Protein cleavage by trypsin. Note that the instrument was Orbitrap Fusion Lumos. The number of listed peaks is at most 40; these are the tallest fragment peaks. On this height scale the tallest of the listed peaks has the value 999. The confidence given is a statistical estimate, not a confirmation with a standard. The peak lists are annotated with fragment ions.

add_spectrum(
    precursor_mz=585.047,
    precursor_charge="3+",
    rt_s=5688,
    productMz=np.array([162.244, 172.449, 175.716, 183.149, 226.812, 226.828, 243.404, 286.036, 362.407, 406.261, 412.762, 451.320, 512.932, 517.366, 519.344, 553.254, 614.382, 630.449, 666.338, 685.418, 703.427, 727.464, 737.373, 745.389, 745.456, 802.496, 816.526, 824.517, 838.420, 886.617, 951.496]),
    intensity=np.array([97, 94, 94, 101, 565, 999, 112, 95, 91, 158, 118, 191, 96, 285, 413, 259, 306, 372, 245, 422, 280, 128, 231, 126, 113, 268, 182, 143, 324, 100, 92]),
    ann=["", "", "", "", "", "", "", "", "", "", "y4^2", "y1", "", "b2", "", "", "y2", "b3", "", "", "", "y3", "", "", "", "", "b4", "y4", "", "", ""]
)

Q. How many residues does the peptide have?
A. 9 residues in total.

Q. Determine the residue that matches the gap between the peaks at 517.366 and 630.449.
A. The separation is 113.083, consistent with leucine or isoleucine (L/I) at residue mass 113.084.

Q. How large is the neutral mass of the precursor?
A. The calculation (m/z − 1.00728) × 3 returns 1752.119 Da.

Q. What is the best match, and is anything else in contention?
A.
1) [+304.2071]-LVIWLPLYK[+304.2071] [0.99]

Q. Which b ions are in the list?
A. b2, b3 and b4.

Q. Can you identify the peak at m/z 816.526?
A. The peak at m/z 816.526 is b4: the first 4 residues (LVIW), charge 1+.

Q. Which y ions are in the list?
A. y1, y2, y3 and y4.